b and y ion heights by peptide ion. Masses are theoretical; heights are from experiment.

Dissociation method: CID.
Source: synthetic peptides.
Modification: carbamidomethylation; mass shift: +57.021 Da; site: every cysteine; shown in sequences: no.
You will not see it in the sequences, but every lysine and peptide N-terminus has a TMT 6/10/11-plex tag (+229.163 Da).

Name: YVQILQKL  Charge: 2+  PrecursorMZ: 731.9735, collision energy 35
393.234 27 b1
486.326 2 y6^2
489.360 21 y2
492.302 20 b2
617.418 21 y3
620.361 43 b3
666.426 100 b7^2
733.445 1 b4
843.586 18 y5
846.529 16 b5
971.645 26 y6
974.587 16 b6
1070.714 25 y7

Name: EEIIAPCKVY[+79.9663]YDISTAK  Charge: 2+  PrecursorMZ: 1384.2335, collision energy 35
447.313 7 y2
488.255 44 b2
548.361 9 y3
601.339 56 b3
635.393 20 y4
700.405 2 b8^2
714.424 82 b4
748.477 55 y5
749.939 14 b9^2
785.461 100 b5
863.504 17 y6
871.454 5 b10^2
882.513 6 b6
943.480 23 y11^2
952.985 6 b11^2
992.007 25 y12^2
1010.499 12 b12^2
1026.567 18 y7
1027.525 30 y13^2
1042.544 13 b7
1067.041 13 b13^2
1084.067 16 y14^2
1110.557 5 b14^2
1140.609 22 y15^2
1161.081 11 b15^2
1196.599 23 b16^2
1205.131 15 y16^2
1269.597 29 y8
1368.665 6 y9
1399.802 14 b8
1498.870 26 b9
1725.923 9 y10
1741.900 5 b10
1885.953 30 y11
1904.963 4 b11
1983.006 70 y12

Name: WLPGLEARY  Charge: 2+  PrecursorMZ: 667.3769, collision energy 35
338.182 1 y2
409.219 81 y3
416.250 61 b1
529.334 81 b2
538.262 3 y4
576.840 32 b8^2
626.386 1 b3
651.346 2 y5
683.408 11 b4
708.367 5 y6
796.492 17 b5
805.420 100 y7
918.504 37 y8
925.534 81 b6
996.572 10 b7